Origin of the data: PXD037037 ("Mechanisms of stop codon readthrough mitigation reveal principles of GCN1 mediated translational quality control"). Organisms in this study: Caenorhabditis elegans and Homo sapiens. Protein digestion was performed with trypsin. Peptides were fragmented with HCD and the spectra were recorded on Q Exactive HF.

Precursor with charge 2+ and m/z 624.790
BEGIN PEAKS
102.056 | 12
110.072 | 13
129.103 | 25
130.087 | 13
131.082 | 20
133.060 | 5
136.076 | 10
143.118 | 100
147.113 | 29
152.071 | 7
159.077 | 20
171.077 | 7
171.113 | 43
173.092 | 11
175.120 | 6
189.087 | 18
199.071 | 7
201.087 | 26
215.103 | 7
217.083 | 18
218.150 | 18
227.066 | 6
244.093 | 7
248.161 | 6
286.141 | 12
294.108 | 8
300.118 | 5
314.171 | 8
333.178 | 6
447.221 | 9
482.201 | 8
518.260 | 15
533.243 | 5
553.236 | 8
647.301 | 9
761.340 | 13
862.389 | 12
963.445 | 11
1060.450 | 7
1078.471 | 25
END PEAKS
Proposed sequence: AVDTTNEANDAK
Match probability: 0.99
Mods: none
Calculated mass: 1247.5630 Da
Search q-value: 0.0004
Source protein: CSD domain-containing protein (cey-4, G5EDV3)
Observed mass: 1247.565 Da
Peak annotations:
BEGIN PEAKS
102.056 | 12 imm E
110.072 | 13 none
129.103 | 25 y1-H2O
130.087 | 13 y1-NH3
131.082 | 20 none
133.060 | 5 none
136.076 | 10 none
143.118 | 100 a2
147.113 | 29 y1
152.071 | 7 none
159.077 | 20 none
171.077 | 7 none
171.113 | 43 b2
173.092 | 11 EA-CO internal
175.120 | 6 none
189.087 | 18 DT-CO internal
199.071 | 7 DT-H2O internal
201.087 | 26 EA internal
215.103 | 7 VD internal
217.083 | 18 DT internal
218.150 | 18 y2
227.066 | 6 none
244.093 | 7 NE internal
248.161 | 6 none
286.141 | 12 b3
294.108 | 8 none
300.118 | 5 none
314.171 | 8 none
333.178 | 6 y3
447.221 | 9 y4
482.201 | 8 none
518.260 | 15 y5
533.243 | 5 none
553.236 | 8 none
647.301 | 9 y6
761.340 | 13 y7
862.389 | 12 y8
963.445 | 11 y9
1060.450 | 7 y10-H2O
1078.471 | 25 y10
END PEAKS